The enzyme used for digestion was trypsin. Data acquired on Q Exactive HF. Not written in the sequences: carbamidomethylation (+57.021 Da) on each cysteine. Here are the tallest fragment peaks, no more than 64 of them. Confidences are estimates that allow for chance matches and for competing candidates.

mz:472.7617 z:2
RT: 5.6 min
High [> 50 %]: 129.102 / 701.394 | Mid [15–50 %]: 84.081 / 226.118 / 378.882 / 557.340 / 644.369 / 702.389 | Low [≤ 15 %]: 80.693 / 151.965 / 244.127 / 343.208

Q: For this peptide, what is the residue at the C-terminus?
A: Arginine (R).

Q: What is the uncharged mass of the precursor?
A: It comes to 943.509 Da, via (m/z − 1.00728) × 2.

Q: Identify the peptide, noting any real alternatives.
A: DKGSTIPAR (prob. 99%)

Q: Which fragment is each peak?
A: 343.208 y3, 557.340 y5, 644.369 y6, 701.394 y7, 244.127 b2, 226.118 b2-H2O, 84.081 imm K-NH3